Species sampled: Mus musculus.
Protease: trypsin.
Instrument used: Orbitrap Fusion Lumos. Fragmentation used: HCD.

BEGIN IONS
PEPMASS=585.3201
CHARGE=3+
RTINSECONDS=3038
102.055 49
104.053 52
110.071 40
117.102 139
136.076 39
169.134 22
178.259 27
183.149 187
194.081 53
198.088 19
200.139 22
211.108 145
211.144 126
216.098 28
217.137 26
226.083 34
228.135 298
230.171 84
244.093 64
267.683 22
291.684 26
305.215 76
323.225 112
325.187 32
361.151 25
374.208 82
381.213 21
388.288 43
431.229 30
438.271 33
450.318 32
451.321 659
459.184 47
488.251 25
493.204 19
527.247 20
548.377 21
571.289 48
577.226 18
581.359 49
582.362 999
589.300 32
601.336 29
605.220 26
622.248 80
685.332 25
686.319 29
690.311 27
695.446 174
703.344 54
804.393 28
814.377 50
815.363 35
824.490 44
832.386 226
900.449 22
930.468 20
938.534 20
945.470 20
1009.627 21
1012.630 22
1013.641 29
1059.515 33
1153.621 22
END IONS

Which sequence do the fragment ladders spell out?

The neutral mass of the precursor (m/z 585.3201, 3+) is 1752.938 Da.

y ladder as read from the C-terminus, with water plus a proton (19.018) as the base:
y1 451.321: +432.303 = K(+304.21)
y2 582.362: +131.041 = M
y3 695.446: +113.084 = L/I
y4 824.490: +129.044 = E
y5 938.534: +114.044 = N
y ion 1153.621: +215.087 = a gap consistent with N + T, or Q + S
Beyond the last y ion, up to the whole peptide (MH+): 600.32 = a stretch of undetermined residues

b series, N-terminal residue first, counted from a proton (1.007):
b2 228.135: +227.128 = a gap consistent with A + R, or L/I + N, or Q + V
b3 325.187: +97.052 = P
b4 438.271: +113.084 = L/I
b5 601.336: +163.065 = Y
b ion 930.468: +329.132 = a stretch of undetermined residues
b ion 1059.515: +129.047 = E
From the final b ion to the full peptide (MH+, water subtracted): 676.42 = a stretch of undetermined residues

What the steps support is (227.128 Da)PLY(215.087 Da)NELMK[+304.2071]; they leave the rest open. L = Leu or Ile.

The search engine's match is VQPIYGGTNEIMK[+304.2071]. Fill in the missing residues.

VQ weighs 227.127, for the gap of 227.128.
GGT weighs 215.091, for the gap of 215.087.
Total: 1752.940 Da calculated, 1752.938 Da from the precursor.

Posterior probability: 99%
Marked peaks:
451.321,y1
582.362,y2
291.684,y2++
695.446,y3
824.490,y4
938.534,y5
1153.621,y8
228.135,b2
325.187,b3
438.271,b4
601.336,b5
930.468,b9
1059.515,b10
211.108,b2-NH3
200.139,a2
183.149,int(PI-CO)
198.088,int(TN-H2O)
211.144,int(PI)
216.098,int(TN)
226.083,int(NE-H2O)
244.093,int(NE)
374.208,int(PIY)
431.229,int(PIYG)
488.251,int(PIYGG)
589.300,int(PIYGGT)
102.055,Imm-E
104.053,Imm-M
136.076,Imm-Y
305.215,intact tag